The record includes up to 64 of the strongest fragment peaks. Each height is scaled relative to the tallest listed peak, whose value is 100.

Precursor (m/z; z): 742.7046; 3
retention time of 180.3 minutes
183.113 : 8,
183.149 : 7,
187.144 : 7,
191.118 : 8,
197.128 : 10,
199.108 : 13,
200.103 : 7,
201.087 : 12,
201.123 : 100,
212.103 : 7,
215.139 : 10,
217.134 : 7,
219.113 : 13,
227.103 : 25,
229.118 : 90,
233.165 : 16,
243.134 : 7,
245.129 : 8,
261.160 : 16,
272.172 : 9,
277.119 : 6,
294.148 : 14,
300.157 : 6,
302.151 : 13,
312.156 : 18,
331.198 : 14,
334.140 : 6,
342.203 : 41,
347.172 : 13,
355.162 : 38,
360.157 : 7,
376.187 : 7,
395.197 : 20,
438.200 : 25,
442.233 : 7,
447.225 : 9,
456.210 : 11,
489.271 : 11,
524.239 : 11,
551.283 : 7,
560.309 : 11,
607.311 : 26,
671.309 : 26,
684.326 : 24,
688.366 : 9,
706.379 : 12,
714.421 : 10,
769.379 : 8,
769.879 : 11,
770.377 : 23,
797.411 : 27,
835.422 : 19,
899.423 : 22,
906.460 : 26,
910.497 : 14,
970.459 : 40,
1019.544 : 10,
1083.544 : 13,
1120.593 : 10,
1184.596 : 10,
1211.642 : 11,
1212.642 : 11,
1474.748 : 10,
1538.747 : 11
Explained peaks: {"294.15": "y2", "395.20": "y3", "524.24": "y4", "671.31": "y5", "770.38": "y6", "899.42": "y7", "970.46": "y8", "1083.54": "y9", "1184.60": "y10", "1538.75": "y13", "769.88": "y13 2+", "229.12": "b2", "342.20": "b3", "489.27": "b4", "560.31": "b5", "688.37": "b6", "277.12": "y2-NH3", "331.20": "y3-CH4SO", "607.31": "y5-CH4SO", "706.38": "y6-CH4SO", "835.42": "y7-CH4SO", "906.46": "y8-CH4SO", "1019.54": "y9-CH4SO", "1120.59": "y10-CH4SO", "1474.75": "y13-CH4SO", "201.12": "a2", "187.14": "internal-TL-CO", "191.12": "internal-FA-CO", "197.13": "internal-TL-H2O", "199.11": "internal-PE-CO", "200.10": "internal-AQ", "201.09": "internal-AE", "215.14": "internal-TL", "219.11": "internal-FA", "227.10": "internal-PE", "233.17": "internal-IF-CO", "261.16": "internal-IF", "300.16": "internal-AEV", "347.17": "internal-FAQ", "355.16": "internal-QPE", "376.19": "internal-EVF", "447.23": "internal-AEVF", "456.21": "internal-PEQT"}
Best hit: DLIFAQPEQTLAEVFETM(ox)K 99%
Modifications: oxidation on M18
Formula: C100H156N22O33S
Theoretical neutral mass: 2225.0926 Da
Bond coverage: 14 of 18
Protein match: Cysteine synthase/cystathionine beta-synthase family protein (CT1921, Q8KB68)
Residues: 344-362
Species: Chlorobaculum tepidum
Neutral mass: 2225.092 Da
Order not shown by the fragments: D1-L2, P7-Q9, M18-K19

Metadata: Taxonomy: Chlorobaculum tepidum TLS. Sample conditions: material: whole cell lysate; time: 20 hours post incubation. The protein sample was treated with trypsin for digestion. Fragmentation mode: HCD.